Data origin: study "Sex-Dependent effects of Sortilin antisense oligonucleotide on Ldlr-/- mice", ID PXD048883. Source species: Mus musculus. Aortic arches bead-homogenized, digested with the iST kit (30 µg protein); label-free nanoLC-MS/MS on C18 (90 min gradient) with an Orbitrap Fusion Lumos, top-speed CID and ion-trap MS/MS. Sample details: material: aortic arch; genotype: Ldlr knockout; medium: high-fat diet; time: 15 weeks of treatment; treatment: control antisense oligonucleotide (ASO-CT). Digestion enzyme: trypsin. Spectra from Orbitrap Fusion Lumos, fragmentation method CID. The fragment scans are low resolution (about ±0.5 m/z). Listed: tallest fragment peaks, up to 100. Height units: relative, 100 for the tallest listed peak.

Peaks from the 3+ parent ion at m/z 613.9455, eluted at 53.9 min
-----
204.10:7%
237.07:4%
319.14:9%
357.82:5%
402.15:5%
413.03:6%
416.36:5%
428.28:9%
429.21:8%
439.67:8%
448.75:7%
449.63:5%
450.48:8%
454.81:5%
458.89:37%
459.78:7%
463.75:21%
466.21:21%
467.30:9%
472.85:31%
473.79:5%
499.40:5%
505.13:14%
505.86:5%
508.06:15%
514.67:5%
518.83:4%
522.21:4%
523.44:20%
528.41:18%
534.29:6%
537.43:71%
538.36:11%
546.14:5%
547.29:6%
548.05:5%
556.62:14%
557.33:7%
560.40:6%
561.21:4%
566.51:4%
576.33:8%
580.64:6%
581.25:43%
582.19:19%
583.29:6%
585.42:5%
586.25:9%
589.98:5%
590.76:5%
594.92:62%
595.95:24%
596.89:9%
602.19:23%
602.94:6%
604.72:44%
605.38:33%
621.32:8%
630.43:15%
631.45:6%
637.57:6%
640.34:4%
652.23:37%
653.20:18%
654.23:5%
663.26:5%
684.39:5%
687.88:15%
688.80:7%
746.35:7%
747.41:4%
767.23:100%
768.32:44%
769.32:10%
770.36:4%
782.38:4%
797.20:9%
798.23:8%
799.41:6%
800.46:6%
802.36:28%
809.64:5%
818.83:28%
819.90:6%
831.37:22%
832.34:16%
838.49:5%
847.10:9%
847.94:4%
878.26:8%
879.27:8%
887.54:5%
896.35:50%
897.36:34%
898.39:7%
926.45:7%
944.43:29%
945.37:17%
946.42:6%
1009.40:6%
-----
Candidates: {"FGSFHSPALEDADFDGK": "99%"}
Elemental formula: C83H114N20O28
Mass error: +1.9 ppm
Explained intensity: 55%
Backbone bonds with an ion: 11 of 16
Protein: EH domain-containing protein 2 (Ehd2, Q8BH64)
Protein positions: 42-58
Taxon: Mus musculus
Fragment assignments: y2 204.10; y3 319.14; y4 466.21; y5 581.25; y6 652.23; y7 767.23; y8 896.35; y8^2 448.75; y9 1009.40; y9^2 505.13; y16^2 847.10; b5 576.33; b6 663.26; b8 831.37; b9 944.43; b9^2 472.85; b10^2 537.43; b11^2 594.92; b12^2 630.43; b13^2 687.88; b9-18 926.45; b9-18^2 463.75; b10-18^2 528.41; b15^2 or y15^2 818.83; y5+i 582.19; y6+i 653.20; y7+i 768.32; y8+i 897.36; b9+i 945.37